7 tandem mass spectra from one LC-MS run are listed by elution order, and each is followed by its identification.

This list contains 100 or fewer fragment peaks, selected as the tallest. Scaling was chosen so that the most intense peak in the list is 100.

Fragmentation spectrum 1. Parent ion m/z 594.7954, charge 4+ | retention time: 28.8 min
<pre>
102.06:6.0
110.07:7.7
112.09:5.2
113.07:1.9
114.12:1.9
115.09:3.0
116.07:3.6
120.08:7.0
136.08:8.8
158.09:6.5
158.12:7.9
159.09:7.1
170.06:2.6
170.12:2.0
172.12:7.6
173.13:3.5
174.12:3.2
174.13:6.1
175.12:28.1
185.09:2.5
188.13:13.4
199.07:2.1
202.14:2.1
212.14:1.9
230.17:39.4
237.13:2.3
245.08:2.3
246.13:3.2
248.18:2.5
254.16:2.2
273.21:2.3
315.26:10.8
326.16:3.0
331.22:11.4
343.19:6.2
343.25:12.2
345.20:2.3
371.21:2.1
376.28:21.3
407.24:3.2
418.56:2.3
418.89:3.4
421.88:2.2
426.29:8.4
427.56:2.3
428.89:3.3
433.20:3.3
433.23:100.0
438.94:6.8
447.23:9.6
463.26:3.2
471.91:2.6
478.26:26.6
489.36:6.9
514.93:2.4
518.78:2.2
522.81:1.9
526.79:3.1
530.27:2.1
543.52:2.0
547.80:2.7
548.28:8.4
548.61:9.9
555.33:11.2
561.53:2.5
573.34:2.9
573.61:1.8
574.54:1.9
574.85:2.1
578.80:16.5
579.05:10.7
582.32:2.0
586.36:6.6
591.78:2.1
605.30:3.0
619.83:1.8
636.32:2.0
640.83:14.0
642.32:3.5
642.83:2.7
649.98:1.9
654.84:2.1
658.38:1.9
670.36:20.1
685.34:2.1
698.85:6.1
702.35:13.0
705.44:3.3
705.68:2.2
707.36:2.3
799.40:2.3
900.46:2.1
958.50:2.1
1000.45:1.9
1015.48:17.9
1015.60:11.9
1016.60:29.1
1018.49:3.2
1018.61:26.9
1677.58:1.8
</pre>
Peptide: (+229.16)-LM(+15.99)EDTEDWRPRPGTGQSR 98%
Explained intensity: 53%; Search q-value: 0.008; Protein: PDZ and LIM domain protein 7 (Pdlim7, Q3TJD7); Species: Mus musculus; Residues the ladder does not order: M2-D7, P10-R11, G15-Q16
Fragment assignments: 175.12 (y1), 447.23 (y4), 548.28 (y5), 605.30 (y6), 702.35 (y7), 478.26 (y9(2+)), 371.21 (y10(3+)), 433.23 (y11(3+)), 343.25 (b1), 705.68 (b16(3+)), 158.09 (y1-17), 530.27 (y5-18), 547.80 (y10-17(2+)), 640.83 (y11-17(2+)), 426.29 (b2-64), 555.33 (b3-64), 670.36 (b4-64), 900.46 (b6-64), 1015.48 (b7-64), 315.26 (a1), 578.80 (parent-64(4+)), 102.06 (immonium E), 112.09 (immonium R-17), 159.09 (immonium W), 230.17 (cleaved tag), 579.05 (parent-64(4+) iso1)

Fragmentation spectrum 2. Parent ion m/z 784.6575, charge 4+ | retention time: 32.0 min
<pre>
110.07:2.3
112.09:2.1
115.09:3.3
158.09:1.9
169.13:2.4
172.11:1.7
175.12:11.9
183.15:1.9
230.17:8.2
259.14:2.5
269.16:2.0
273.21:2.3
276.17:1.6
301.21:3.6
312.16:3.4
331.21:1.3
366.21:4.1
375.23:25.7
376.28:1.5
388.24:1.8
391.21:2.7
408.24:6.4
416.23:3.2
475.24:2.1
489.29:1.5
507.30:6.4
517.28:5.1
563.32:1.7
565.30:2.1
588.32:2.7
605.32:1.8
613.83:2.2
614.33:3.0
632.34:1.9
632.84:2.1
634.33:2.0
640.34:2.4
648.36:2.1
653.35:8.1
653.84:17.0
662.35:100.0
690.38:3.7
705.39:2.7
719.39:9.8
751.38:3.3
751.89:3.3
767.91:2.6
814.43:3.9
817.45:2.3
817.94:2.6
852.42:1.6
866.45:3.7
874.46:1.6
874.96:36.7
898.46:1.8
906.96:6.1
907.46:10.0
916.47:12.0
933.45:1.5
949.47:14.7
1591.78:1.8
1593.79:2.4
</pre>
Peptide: (+229.16)-ASEASRPIM(+15.99)AQNPVDPPGRPEVTDVTR 99%
Explained intensity: 68%; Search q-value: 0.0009; Protein: Titin (Ttn, A2ASS6); Species: Mus musculus; Residues the ladder does not order: S5-R6, P7-N12, P13-D15, G18-R19, P20-E21, V22-D24
Fragment assignments: 175.12 (y1), 276.17 (y2), 375.23 (y3), 690.38 (y6), 916.47 (y8), 565.30 (y10(2+)), 613.83 (y11(2+)), 662.35 (y12(2+)), 301.21 (b1), 388.24 (b2), 517.28 (b3), 588.32 (b4), 416.23 (b6(2+)), 751.38 (b12(2+)), 906.96 (b15(2+)), 158.09 (y1-17), 259.14 (y2-17), 898.46 (y8-18), 605.32 (y11-17(2+)), 653.35 (y12-18(2+)), 653.84 (y12-17(2+)), 814.43 (b6-17), 273.21 (a1), 489.29 (a3), 312.16 (internal PVD), 408.24 (internal PPGR), 634.33 (internal PPGRPE), 112.09 (immonium R-17), 230.17 (cleaved tag), 614.33 (y11(2+) iso1), 751.89 (b12(2+) iso1), 907.46 (b15(2+) iso1)

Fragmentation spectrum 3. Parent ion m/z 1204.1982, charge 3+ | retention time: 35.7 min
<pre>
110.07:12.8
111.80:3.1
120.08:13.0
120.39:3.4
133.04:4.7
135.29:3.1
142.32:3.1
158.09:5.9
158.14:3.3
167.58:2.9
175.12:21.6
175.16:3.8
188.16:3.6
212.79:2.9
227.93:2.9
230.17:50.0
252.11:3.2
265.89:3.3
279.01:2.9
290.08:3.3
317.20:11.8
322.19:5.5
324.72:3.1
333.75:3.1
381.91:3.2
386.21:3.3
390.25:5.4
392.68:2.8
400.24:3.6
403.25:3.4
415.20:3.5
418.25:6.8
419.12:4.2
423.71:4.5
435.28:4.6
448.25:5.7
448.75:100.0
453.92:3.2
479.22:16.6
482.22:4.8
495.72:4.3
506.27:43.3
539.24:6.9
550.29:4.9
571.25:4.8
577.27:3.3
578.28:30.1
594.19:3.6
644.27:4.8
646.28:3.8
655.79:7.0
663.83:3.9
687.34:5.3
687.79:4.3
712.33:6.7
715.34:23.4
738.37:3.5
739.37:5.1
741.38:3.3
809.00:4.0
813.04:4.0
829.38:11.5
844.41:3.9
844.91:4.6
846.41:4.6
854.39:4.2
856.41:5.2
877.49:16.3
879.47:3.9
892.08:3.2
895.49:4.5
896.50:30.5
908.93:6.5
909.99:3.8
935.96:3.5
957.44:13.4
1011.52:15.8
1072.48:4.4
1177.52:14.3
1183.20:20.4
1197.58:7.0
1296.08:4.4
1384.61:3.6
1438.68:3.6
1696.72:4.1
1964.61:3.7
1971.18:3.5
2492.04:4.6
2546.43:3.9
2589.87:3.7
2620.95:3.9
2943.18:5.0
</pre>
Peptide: (+229.16)-STC(+57.02)HNQNSM(+15.99)SIC(+57.02)EEFSQQADDK(+229.16)GC(+57.02)FR 99%
Explained intensity: 66%; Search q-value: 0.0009; Protein: Pregnancy zone protein (Pzp, Q61838); Species: Mus musculus; Residues the ladder does not order: N7-E13, F15-Q18, A19-D20
Fragment assignments: 175.12 (y1), 322.19 (y2), 482.22 (y3), 539.24 (y4), 896.50 (y5), 448.75 (y5(2+)), 1011.52 (y6), 506.27 (y6(2+)), 1197.58 (y8), 844.41 (y12(2+)), 908.93 (y13(2+)), 317.20 (b1), 418.25 (b2), 578.28 (b3), 715.34 (b4), 829.38 (b5), 415.20 (b5(2+)), 957.44 (b6), 479.22 (b6(2+)), 158.09 (y1-17), 879.47 (y5-17), 400.24 (b2-18), 571.25 (b8-17(2+)), 644.27 (b9-18(2+)), 687.79 (b10-18(2+)), 390.25 (a2), 550.29 (a3), 687.34 (a4), 252.11 (internal HN), 290.08 (internal C(+57.02)E), 419.12 (internal C(+57.02)EE), 110.07 (immonium H), 120.08 (immonium F), 133.04 (immonium C(cam)), 230.17 (cleaved tag), 844.91 (y12(2+) iso1)

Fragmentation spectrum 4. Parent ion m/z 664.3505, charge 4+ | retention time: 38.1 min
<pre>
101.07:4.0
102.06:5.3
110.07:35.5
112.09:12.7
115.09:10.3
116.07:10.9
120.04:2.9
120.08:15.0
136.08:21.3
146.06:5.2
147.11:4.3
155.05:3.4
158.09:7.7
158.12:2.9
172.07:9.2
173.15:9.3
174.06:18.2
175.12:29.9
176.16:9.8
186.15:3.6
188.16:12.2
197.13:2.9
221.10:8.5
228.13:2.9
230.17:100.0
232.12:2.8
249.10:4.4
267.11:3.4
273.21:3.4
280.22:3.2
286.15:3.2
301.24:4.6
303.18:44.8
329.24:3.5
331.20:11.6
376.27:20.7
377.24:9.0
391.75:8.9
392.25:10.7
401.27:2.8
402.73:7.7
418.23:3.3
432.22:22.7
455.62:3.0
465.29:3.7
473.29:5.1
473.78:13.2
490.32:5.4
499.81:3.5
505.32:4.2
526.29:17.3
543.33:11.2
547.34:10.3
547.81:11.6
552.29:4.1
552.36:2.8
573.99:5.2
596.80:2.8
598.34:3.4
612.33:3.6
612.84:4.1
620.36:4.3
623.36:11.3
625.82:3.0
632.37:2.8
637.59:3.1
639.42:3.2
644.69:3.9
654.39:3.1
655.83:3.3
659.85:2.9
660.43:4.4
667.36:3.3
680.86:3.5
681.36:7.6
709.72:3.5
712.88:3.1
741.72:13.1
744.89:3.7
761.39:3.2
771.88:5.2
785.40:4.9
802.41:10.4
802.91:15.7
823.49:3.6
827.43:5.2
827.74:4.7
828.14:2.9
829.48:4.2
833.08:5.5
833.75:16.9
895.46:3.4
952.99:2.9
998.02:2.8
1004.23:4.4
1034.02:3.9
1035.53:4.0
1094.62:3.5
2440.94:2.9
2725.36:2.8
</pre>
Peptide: (+229.16)-FLGLYRDEHQDFK(+229.16)DEQR 99%
Explained intensity: 53%; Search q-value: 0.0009; Protein: Small ribosomal subunit protein mS33 (Mrps33, Q9D2R8); Species: Mus musculus; Residues the ladder does not order: R6-D7, F12-D14
Fragment assignments: 175.12 (y1), 303.18 (y2), 432.22 (y3), 526.29 (y6(2+)), 377.24 (b1), 490.32 (b2), 547.34 (b3), 660.43 (b4), 823.49 (b5), 1094.62 (b7), 547.81 (b7(2+)), 612.33 (b8(2+)), 680.86 (b9(2+)), 744.89 (b10(2+)), 802.41 (b11(2+)), 741.72 (b14(3+)), 827.43 (b16(3+)), 158.09 (y1-17), 286.15 (y2-17), 771.88 (y10-18(2+)), 659.85 (parent-18(4+)), 620.36 (internal DFK(+229.16)), 101.07 (immonium Q), 102.06 (immonium E), 110.07 (immonium H), 112.09 (immonium R-17), 120.08 (immonium F), 136.08 (immonium Y), 230.17 (cleaved tag), 612.84 (b8(2+) iso1), 802.91 (b11(2+) iso1)

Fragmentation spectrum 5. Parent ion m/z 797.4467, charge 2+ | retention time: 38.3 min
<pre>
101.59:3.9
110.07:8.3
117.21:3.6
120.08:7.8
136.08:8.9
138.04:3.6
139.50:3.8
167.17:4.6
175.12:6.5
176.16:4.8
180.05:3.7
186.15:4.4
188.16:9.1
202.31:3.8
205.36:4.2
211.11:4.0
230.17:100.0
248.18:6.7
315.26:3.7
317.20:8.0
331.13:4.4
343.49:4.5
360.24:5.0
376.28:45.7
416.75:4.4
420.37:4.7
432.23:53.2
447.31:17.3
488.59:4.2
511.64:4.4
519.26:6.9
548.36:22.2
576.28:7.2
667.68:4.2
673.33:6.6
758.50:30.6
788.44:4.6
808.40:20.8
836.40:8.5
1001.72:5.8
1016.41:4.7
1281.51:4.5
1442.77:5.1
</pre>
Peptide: (+229.16)-SDSGPYPLTAK(+229.16) 99%
Explained intensity: 71%; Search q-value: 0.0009; Protein: Titin (Ttn, A2ASS6); Species: Mus musculus; Residues the ladder does not order: P7-L8
Fragment assignments: 376.28 (y1), 447.31 (y2), 548.36 (y3), 758.50 (y5), 317.20 (b1), 432.23 (b2), 519.26 (b3), 576.28 (b4), 673.33 (b5), 836.40 (b6), 808.40 (a6), 788.44 (parent-18(2+)), 136.08 (immonium Y), 230.17 (cleaved tag)

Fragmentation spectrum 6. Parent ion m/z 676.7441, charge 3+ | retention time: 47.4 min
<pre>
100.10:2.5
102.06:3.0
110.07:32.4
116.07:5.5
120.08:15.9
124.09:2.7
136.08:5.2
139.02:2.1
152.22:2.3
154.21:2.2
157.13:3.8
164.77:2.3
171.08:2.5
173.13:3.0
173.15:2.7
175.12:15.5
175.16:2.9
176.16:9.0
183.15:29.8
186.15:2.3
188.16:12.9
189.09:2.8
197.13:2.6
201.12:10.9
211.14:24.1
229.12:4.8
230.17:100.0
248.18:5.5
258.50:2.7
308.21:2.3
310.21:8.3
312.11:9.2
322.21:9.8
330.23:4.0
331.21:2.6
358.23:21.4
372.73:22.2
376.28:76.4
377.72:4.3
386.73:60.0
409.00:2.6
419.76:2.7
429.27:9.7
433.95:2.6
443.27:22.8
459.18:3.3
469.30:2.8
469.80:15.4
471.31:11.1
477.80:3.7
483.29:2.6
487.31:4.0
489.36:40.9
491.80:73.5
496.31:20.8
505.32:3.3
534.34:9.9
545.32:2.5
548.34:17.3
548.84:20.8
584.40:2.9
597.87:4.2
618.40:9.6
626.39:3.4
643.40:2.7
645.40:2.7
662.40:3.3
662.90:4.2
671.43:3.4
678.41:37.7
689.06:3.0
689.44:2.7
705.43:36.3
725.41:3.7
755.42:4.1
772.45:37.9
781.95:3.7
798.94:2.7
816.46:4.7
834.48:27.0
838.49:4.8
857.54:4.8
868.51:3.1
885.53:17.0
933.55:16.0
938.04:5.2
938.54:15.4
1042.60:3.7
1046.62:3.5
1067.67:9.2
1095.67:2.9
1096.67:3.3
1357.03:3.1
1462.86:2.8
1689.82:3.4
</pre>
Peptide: (+229.16)-RSLGEIPIVESEIK(+229.16) 99%
Explained intensity: 64%; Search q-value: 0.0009; Protein: Coatomer subunit beta (Copb1, Q9JIF7); Species: Mus musculus; Residues the ladder does not order: R1-G4
Fragment assignments: 376.28 (y1), 489.36 (y2), 618.40 (y3), 705.43 (y4), 834.48 (y5), 933.55 (y6), 1046.62 (y7), 643.40 (b4), 322.21 (b4(2+)), 772.45 (b5), 386.73 (b5(2+)), 885.53 (b6), 443.27 (b6(2+)), 491.80 (b7(2+)), 1095.67 (b8), 548.34 (b8(2+)), 597.87 (b9(2+)), 662.40 (b10(2+)), 816.46 (y5-18), 626.39 (b4-17), 755.42 (b5-17), 377.72 (b5-18(2+)), 868.51 (b6-17), 483.29 (b7-17(2+)), 857.54 (a6), 1067.67 (a8), 173.13 (internal SL-28), 183.15 (internal IP-28), 201.12 (internal SL), 211.14 (internal IP), 229.12 (internal VE), 310.21 (internal PIV), 102.06 (immonium E), 230.17 (cleaved tag), 548.84 (b8(2+) iso1), 662.90 (b10(2+) iso1), 1096.67 (b8 iso1)

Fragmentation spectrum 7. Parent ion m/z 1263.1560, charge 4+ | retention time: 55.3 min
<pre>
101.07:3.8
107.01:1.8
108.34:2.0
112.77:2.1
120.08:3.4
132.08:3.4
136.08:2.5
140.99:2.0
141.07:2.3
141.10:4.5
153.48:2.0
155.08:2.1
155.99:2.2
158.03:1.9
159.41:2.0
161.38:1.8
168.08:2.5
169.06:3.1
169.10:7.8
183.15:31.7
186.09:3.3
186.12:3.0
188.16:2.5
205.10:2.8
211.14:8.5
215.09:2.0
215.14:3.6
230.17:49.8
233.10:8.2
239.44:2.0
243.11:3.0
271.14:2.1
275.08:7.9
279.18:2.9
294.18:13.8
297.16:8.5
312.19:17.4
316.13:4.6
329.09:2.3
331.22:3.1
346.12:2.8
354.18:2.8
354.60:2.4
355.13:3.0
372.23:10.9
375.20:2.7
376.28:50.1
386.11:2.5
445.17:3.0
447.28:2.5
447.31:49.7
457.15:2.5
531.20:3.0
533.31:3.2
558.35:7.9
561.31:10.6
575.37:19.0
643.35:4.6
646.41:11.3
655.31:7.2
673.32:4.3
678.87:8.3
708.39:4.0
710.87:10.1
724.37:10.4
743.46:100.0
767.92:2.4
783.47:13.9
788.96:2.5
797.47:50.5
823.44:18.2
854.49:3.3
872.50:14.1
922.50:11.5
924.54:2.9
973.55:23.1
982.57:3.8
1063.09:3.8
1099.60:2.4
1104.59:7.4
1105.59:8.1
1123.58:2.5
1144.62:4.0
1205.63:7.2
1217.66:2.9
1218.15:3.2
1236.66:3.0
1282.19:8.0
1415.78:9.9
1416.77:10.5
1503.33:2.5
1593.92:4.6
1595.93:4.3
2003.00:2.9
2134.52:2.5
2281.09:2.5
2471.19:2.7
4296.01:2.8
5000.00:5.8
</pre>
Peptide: (+229.16)-TTEYVVSNLK(+229.16)PGVNYYFQVSAVNC(+57.02)AGQGEPITMTEPAQAK(+229.16) 90%
Explained intensity: 80%; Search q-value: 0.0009; Protein: Titin (Ttn, A2ASS6); Species: Mus musculus; Residues the ladder does not order: T2-E3, S7-N8, P11-F17, Q18-E29, P30-I31
Fragment assignments: 376.28 (y1), 447.31 (y2), 575.37 (y3), 646.41 (y4), 743.46 (y5), 372.23 (y5(2+)), 872.50 (y6), 973.55 (y7), 1104.59 (y8), 1205.63 (y9), 1415.78 (y11), 708.39 (y11(2+)), 331.22 (b1), 561.31 (b3), 724.37 (b4), 823.44 (b5), 922.50 (b6), 1123.58 (b8), 1236.66 (b9), 1593.92 (b10), 797.47 (b10(2+)), 1217.66 (b17(2+)), 558.35 (y3-17), 854.49 (y6-18), 2471.19 (y22-17), 533.31 (a3), 141.10 (internal PA-28), 155.08 (internal PG), 169.10 (internal PA), 183.15 (internal PI-28), 186.09 (internal GQ), 205.10 (internal TM-28), 211.14 (internal PI), 215.09 (internal TM-18), 215.14 (internal IT), 233.10 (internal TM), 243.11 (internal GQG), 271.14 (internal GVN), 275.08 (internal NC(+57.02)), 294.18 (internal PIT-18), 297.16 (internal PAQ), 312.19 (internal PIT), 346.12 (internal NC(+57.02)A), 375.20 (internal FQV), 673.32 (internal PITMTE), 101.07 (immonium Q), 120.08 (immonium F), 136.08 (immonium Y), 230.17 (cleaved tag), 1105.59 (y8 iso1), 1416.77 (y11 iso1)

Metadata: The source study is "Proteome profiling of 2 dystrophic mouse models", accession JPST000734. Source organism: Mus musculus. Experimental condition: strain: C57BL/6 background; material: tibialis anterior muscle; health: mixed: healthy and Duchenne muscular dystrophy models; multiplexed genotypes: wild type, mdx, mdx52 (3 mice each); fraction: IEF fraction 72. The protease here was trypsin. Measured on Q Exactive (HCD).